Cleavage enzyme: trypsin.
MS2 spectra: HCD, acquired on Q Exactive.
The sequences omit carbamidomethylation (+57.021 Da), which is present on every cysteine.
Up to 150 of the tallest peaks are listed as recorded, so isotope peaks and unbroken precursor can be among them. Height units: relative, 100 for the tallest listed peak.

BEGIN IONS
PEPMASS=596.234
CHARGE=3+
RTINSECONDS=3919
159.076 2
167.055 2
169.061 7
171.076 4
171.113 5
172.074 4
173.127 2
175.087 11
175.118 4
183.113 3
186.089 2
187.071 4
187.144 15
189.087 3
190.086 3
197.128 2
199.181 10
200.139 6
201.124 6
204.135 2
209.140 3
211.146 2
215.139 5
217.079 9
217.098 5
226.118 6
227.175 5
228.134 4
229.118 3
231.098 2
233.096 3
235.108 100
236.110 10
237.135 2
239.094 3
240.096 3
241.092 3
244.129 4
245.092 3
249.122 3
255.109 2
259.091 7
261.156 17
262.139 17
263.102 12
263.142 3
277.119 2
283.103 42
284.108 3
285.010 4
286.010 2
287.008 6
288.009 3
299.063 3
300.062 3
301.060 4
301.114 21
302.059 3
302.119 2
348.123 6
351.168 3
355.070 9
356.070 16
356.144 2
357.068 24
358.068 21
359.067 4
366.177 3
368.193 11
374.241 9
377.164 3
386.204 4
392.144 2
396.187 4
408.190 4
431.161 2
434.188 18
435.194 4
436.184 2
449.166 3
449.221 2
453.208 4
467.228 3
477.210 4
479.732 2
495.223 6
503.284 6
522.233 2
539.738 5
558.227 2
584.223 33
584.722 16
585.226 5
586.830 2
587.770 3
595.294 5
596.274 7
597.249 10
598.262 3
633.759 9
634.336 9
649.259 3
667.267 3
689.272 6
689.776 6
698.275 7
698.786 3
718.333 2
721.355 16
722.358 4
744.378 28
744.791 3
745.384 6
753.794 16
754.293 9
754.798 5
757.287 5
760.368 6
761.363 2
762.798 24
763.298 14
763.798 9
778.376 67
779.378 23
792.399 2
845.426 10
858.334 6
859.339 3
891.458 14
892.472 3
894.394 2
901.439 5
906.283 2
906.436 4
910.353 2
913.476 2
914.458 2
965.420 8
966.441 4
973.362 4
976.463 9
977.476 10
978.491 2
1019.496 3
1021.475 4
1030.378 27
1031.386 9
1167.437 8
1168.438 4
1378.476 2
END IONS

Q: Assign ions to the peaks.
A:
* 262.14 = y2
* 377.16 = y3
* 189.09 = y3++
* 434.19 = y4
* 757.29 = y6
* 858.33 = y7
* 973.36 = y8
* 1030.38 = y9
* 1167.44 = y10
* 584.22 = y10++
* 633.76 = y11++
* 698.28 = y12++
* 762.80 = y13++
* 263.10 = b2
* 392.14 = b3
* 244.13 = y2-H2O
* 689.27 = y12-H2O++
* 753.79 = y13-H2O++
* 245.09 = b2-H2O
* 235.11 = a2
* 366.18 = internal EVH
* 495.22 = internal EEVH
* 236.11 = a2 isotope
* 263.14 = y2 isotope
* 435.19 = y4 isotope
* 584.72 = y10++ isotope
* 585.23 = y10++ 2nd isotope
* 689.78 = y12-H2O++ isotope
* 754.29 = y13-H2O++ isotope
* 754.80 = y13-H2O++ 2nd isotope
* 763.30 = y13++ isotope
* 763.80 = y13++ 2nd isotope
* 859.34 = y7 isotope
* 1031.39 = y9 isotope
* 1168.44 = y10 isotope

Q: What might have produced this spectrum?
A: DFEEVHGDTCYGDDK
Probability: 0.99
Lower-ranked matches: n/a
Probably co-isolated: EGNLGSMELNK (2+), giving b2 187.07, y2 261.16, b3 301.11, y3 374.24, y4 503.28, y6 721.36, y7 778.38, y8 891.46